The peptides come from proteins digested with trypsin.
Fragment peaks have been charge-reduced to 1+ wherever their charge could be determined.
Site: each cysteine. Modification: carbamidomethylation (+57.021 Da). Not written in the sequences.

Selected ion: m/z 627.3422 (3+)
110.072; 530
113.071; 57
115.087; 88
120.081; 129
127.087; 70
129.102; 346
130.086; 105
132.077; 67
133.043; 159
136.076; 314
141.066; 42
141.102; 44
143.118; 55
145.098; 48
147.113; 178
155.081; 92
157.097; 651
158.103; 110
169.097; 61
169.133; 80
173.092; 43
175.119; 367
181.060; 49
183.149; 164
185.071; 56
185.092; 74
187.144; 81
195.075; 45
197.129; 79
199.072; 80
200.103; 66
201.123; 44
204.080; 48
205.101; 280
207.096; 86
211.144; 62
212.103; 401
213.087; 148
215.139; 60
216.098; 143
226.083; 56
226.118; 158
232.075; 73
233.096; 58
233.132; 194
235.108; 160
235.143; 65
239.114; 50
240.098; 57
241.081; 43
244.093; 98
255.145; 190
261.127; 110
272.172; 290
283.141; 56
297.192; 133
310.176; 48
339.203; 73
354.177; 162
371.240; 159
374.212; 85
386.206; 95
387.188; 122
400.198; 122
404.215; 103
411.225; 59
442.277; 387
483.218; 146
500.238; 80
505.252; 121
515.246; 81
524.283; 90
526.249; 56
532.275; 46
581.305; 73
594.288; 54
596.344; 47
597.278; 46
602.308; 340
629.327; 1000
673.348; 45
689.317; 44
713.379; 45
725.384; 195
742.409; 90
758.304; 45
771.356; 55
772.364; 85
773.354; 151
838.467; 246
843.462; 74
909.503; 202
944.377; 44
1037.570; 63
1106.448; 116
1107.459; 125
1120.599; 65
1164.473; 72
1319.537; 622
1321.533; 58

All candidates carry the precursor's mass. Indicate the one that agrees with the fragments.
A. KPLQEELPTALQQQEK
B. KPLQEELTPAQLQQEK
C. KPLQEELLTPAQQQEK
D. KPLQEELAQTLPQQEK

Which one? D, KPLQEELAQTLPQQEK. In terms of matched b and y ions, the counts are 6 for A, 6 for B, 6 for C and 11 for D.

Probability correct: 0.99
Ions assigned: {"129.102": "y1-H2O", "130.086": "y1-NH3", "147.113": "y1", "339.203": "internal PLQ", "354.177": "internal PQQ", "386.206": "y3-H2O", "387.188": "y3-NH3", "404.215": "y3", "411.225": "b7-NH3^2+", "483.218": "internal PQQE", "500.238": "internal LQEE", "515.246": "y4-NH3", "532.275": "y4", "596.344": "b5", "629.327": "y5", "725.384": "b6", "742.409": "y6", "838.467": "b7", "843.462": "y7", "909.503": "b8", "1037.570": "b9", "1120.599": "b10-H2O"}